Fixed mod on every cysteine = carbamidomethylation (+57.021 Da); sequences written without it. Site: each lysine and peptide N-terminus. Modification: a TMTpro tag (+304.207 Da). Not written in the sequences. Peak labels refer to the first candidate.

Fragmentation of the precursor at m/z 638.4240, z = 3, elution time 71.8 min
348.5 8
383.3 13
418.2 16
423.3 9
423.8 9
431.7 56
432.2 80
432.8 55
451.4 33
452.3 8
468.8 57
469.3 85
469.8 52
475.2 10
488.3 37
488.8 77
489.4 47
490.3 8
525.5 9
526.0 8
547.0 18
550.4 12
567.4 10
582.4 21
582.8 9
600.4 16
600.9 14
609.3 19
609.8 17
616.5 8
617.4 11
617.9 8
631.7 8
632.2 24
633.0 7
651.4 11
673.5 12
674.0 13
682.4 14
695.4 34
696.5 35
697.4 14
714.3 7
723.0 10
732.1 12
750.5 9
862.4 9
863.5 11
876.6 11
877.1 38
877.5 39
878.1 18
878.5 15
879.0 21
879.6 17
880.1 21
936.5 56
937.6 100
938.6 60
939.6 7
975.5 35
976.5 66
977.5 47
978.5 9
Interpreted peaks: 451.4 -> y1 +K, 550.4 -> y2 +V, 651.4 -> y3 +T, 750.5 -> y4 +V, 418.2 -> b1 +I, 547.0 -> b4++ +KEI, 582.4 -> b5++ +A, 632.2 -> b6++ +V, 682.4 -> b7++ +T, 732.1 -> b8++ +V, 673.5 -> b7-H2O++, 452.3 -> y1 isotope
Candidate peptides:
  IKEIAVTVK | 80%
  LSKLLEVAK | 15%
Another sequence also explains some of the peaks.
Neutral mass: 1912.250 Da

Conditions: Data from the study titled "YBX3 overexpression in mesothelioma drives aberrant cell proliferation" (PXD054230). Sample from Homo sapiens. The study examines changes in RNA-binding proteins in malignant pleural mesothelioma using orthogonal organic phase separation (OOPS). Interfaces (RNA-bound proteins) and inputs (total proteome) of three patient-derived mesothelioma cell lines and healthy primary control cells grown under standard conditions were TMT-multiplexed and analysed, with each deposited result covering all cell lines. Experimental condition: material: cultured cells; mixed conditions: mesothelioma patient-derived cell lines 7T, 8T, 13T and healthy primary control cells. Protease: trypsin. Measured on Orbitrap Fusion Lumos (CID). Low-resolution MS/MS; allow 0.5 m/z on fragment masses.